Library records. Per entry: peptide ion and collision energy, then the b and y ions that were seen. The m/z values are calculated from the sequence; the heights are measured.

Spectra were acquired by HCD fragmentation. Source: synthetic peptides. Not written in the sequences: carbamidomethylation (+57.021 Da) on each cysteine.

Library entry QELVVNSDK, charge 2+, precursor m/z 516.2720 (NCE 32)
147.113(0.15) y1
258.108(0.10) b2
262.140(0.12) y2
349.172(0.23) y3
452.243(0.19) y8^2
463.215(0.39) y4
562.283(1.00) y5
661.352(0.51) y6
774.436(0.39) y7

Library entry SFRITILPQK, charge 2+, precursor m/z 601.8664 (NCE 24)
147.113(0.14) y1
275.171(0.01) y2
372.224(0.72) y3
391.209(0.01) b3
416.258(0.03) b7^2
464.784(0.06) b8^2
485.308(0.10) y4
528.814(0.03) b9^2
598.392(0.02) y5
718.425(0.14) b6
812.524(0.03) y7
831.509(1.00) b7
928.561(0.01) b8
1056.620(0.22) b9

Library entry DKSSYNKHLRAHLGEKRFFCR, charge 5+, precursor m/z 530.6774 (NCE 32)
175.119(0.08) y1
244.129(0.19) b2
331.161(0.06) b3
404.882(0.06) y9^3
418.193(0.03) b4
450.568(0.03) y10^3
457.245(0.88) y6^2
474.247(0.03) y11^3
479.916(0.03) b12^3
482.218(0.02) y3
521.766(0.03) y7^2
526.281(0.11) y12^3
536.618(0.02) b14^3
550.277(0.27) y8^2
563.975(0.52) y13^3
606.819(0.14) y9^2
609.662(1.00) y14^3
615.323(0.02) b10^2
629.286(0.05) y4
652.360(0.20) y15^3
675.348(0.03) y10^2
690.374(0.25) y16^3
710.867(0.05) y11^2
719.371(0.05) b12^2
744.729(0.17) y17^3
773.740(0.06) y18^3
823.394(0.02) b7